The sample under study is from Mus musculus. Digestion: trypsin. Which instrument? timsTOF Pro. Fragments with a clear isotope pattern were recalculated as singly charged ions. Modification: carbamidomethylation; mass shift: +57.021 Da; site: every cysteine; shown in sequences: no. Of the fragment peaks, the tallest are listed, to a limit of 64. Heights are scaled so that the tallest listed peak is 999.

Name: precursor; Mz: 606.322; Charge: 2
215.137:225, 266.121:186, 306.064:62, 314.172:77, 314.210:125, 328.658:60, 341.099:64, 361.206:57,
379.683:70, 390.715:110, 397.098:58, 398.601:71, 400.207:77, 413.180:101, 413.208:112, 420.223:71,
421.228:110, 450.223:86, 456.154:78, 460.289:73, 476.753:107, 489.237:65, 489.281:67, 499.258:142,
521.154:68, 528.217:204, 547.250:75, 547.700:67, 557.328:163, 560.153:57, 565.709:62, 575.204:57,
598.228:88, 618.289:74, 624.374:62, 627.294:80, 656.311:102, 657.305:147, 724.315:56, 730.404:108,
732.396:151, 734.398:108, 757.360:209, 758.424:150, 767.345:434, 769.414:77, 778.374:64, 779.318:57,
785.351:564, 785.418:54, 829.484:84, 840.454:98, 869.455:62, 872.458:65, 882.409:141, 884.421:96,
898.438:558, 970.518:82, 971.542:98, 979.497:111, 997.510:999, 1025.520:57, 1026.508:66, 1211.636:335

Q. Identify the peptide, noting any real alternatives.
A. AGHFDKEIVPV (confidence 0.99)

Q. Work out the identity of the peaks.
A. {"215.137": "y2", "314.210": "y3", "266.121": "b3", "528.217": "b5", "656.311": "b6", "328.658": "b6^2+", "785.351": "b7", "898.438": "b8", "997.510": "b9", "499.258": "b9^2+", "767.345": "b7-18", "979.497": "b9-18", "757.360": "a7", "1211.636": "precursor"}